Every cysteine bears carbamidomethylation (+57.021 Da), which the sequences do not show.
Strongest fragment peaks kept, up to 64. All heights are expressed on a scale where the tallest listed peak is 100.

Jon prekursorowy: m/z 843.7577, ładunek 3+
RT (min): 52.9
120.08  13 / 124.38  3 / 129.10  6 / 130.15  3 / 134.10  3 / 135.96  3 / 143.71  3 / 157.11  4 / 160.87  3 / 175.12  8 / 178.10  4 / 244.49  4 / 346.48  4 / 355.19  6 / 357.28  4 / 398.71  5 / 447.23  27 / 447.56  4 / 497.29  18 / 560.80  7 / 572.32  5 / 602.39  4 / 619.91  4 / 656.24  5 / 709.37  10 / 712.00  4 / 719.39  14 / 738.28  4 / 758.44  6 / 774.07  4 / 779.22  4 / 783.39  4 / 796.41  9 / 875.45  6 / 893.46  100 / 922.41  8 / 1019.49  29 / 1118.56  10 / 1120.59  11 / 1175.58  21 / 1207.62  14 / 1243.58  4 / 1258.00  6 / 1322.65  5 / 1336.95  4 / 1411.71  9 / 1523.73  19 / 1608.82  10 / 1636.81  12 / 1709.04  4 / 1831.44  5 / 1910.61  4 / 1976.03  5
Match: RQSSIFGGADVGFSGGIPSPDKGHR
Probability: 99%
Also possible: none in contention
Theoretical neutral mass: 2528.2520 Da; Mass error: -0.3 ppm; Intensity explained: 75%; Backbone bonds with an ion: 13 of 24; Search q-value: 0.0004; Species: Homo sapiens
Fragment annotation: 120.08 -> imm F, 157.11 -> y1-18, 175.12 -> y1, 355.19 -> y6^2, 398.71 -> y7^2, 447.23 -> y8^2, 497.29 -> y4, 560.80 -> y11^2, 572.32 -> b5, 709.37 -> y6, 719.39 -> b6, 796.41 -> y7, 875.45 -> y8-18, 893.46 -> y8, 1019.49 -> b10, 1118.56 -> b11, 1120.59 -> y11, 1175.58 -> b12, 1207.62 -> y12, 1322.65 -> b13, 1411.71 -> y14, 1523.73 -> b16, 1608.82 -> a17, 1636.81 -> b17

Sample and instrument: Organism(s): Homo sapiens. Sample conditions: material: SDS-PAGE gel band of crosslinked product (~126 kDa); treatment: crosslinking with Rab5a(Q79L)-GTP carrying BrCO6K at position 84; crosslinking partner: VPS34 complex II. Enzyme used for proteolysis: trypsin. The peptides were measured on Orbitrap Fusion Lumos.